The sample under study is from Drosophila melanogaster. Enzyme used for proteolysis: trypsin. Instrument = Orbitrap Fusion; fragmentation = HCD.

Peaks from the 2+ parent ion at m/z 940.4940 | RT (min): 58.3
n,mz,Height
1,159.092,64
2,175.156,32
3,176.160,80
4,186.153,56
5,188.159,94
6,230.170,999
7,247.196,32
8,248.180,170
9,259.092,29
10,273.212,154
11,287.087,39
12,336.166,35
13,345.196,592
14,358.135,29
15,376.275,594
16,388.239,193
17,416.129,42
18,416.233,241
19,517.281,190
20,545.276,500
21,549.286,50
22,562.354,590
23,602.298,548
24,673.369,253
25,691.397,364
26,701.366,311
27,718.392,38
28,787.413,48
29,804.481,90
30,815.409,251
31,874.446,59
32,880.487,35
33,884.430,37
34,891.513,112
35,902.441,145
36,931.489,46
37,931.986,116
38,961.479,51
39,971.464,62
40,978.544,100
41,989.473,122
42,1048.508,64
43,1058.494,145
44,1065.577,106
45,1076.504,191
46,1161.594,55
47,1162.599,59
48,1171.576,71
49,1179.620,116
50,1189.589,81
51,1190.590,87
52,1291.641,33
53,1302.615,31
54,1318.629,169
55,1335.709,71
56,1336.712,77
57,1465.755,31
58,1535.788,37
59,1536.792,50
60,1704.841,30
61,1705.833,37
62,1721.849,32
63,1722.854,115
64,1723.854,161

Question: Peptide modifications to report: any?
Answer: Yep: a TMT 6/10/11-plex tag on the N-terminus and a TMT 6/10/11-plex tag on K13.

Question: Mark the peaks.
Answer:
ion	m/z
y1 +K[TMT6plex]	376.28
y2 +W	562.35
y3 +E	691.40
y4 +I	804.48
y5 +S	891.51
y6 +S	978.54
y7 +S	1065.58
y8 +N	1179.62
y10 +GV	1335.71
y12 +AE	1535.79
b1 +[TMT6plex]-D	345.20
b2 +A	416.23
b3 +E	545.28
b4 +G	602.30
b5 +V	701.37
b6 +N	815.41
b7 +S	902.44
b8 +S	989.47
b9 +S	1076.50
b10 +I	1189.59
b11 +E	1318.63
y8-NH3	1162.60
b7-H2O	884.43
b8-H2O	971.46
b9-H2O	1058.49
b10-H2O	1171.58
a2	388.24
a3	517.28
a5	673.37
a6	787.41
a7	874.45
a8	961.48
a9	1048.51
a10	1161.59
parent-H2O++	931.49
parent-NH3++	931.99
immonium W	159.09
whole tag	230.17
b10 isotope	1190.59
y10 isotope	1336.71
y12 isotope	1536.79

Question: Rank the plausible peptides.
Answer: [TMT6plex]-DAEGVNSSSIEWK[TMT6plex]
Assignment confidence: very strong
Competing matches: -

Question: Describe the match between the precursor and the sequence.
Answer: A theoretical m/z of 940.4937 puts the error at +0.3 ppm.

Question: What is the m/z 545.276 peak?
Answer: The ion at m/z 545.276 is b3, corresponding to the first 3 residues (DAE), charge 1+.

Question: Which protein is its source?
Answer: Periodic tryptophan protein 1 homolog (nclb, A1Z8D0), residues 309 to 321.